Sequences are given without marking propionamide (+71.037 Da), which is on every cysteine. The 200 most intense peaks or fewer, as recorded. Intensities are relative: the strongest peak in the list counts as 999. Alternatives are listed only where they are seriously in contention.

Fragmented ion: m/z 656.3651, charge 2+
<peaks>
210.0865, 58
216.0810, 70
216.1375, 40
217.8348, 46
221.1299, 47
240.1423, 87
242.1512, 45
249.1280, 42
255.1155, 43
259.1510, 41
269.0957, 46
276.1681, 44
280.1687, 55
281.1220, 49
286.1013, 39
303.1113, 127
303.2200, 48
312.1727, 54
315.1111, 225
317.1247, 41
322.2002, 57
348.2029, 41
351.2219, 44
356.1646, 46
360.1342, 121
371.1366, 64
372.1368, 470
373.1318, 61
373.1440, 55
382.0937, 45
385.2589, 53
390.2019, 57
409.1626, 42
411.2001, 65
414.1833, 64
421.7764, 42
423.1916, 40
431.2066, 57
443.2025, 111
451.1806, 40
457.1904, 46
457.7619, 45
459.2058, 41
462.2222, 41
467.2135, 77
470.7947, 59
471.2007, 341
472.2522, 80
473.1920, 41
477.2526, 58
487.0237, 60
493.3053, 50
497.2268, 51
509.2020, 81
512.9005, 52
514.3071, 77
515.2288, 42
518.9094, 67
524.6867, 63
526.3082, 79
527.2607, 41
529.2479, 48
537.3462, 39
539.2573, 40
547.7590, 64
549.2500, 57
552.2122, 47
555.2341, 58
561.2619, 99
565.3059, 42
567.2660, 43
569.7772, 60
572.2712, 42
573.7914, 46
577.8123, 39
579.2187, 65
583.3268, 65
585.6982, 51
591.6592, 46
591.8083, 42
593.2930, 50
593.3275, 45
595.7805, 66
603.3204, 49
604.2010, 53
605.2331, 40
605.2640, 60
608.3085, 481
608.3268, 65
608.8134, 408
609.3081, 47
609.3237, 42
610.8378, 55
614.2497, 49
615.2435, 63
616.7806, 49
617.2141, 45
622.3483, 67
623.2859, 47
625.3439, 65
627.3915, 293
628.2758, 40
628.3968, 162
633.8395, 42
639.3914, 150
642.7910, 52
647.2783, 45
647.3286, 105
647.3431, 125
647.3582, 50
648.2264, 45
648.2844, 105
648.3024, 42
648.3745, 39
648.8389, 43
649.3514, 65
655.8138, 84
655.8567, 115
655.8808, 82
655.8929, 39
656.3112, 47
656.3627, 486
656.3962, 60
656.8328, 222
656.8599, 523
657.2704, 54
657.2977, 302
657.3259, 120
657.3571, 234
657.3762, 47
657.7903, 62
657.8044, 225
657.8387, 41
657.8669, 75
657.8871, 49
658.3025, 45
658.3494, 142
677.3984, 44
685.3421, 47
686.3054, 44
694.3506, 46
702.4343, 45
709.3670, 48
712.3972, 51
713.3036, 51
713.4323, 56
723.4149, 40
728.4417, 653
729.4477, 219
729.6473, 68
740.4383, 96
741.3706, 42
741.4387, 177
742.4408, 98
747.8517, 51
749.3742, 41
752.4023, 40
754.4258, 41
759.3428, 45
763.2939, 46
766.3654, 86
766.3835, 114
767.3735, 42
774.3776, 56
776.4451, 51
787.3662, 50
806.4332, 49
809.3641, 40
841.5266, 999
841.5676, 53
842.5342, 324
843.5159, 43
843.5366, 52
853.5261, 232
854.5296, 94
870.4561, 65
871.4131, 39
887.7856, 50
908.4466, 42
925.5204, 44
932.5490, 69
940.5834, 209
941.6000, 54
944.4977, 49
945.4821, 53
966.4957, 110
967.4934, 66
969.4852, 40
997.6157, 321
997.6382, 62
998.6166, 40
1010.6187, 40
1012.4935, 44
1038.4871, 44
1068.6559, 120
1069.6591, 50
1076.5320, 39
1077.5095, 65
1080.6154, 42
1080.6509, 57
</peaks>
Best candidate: GCT[Dehydrated]GVITLNRPK
Match confidence: very likely, 90%
Not ruled out: -
Mods: dehydration on T3; Calculated mass: 1310.7129 Da; Intensity explained: 32%; Bond coverage: 7 of 11; Protein: 3-hydroxyisobutyryl-CoA hydrolase, mitochondrial (HIBCH, Q6NVY1); Protein positions: 44-55; Order taken from the database: G1-C2, N9-K12
Peaks accounted for: 841.5266 -> y7; 728.4417 -> y6; 656.8599 -> p²⁺ 13C; 656.3627 -> p²⁺; 372.1368 -> b4; 471.2007 -> b5; 842.5342 -> y7 13C; 997.6157 -> y9; 627.3915 -> y5; 315.1111 -> b3; 729.4477 -> y6 13C; 940.5834 -> y8; 628.3968 -> y5 13C; 443.2025 -> a5; 514.3071 -> y4; 470.7947 -> y8²⁺; 1080.6509 -> y10; 373.1440 -> b4 13C; 843.5366 -> y7 13C2; 647.3582 -> p-H2O²⁺; 685.3421 -> b7; 998.6166 -> y9 13C

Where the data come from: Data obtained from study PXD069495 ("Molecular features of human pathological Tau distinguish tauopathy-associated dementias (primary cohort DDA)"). Taxonomy: Homo sapiens. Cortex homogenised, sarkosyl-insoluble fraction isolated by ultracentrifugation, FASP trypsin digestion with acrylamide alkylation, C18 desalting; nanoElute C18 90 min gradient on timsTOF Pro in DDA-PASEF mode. Sample conditions: material: cerebral cortex; clinical group: chronic traumatic encephalopathy; extract: sarkosyl-insoluble fraction. Peptides were produced with trypsin as the protease. Tandem mass spectra were obtained on timsTOF Pro.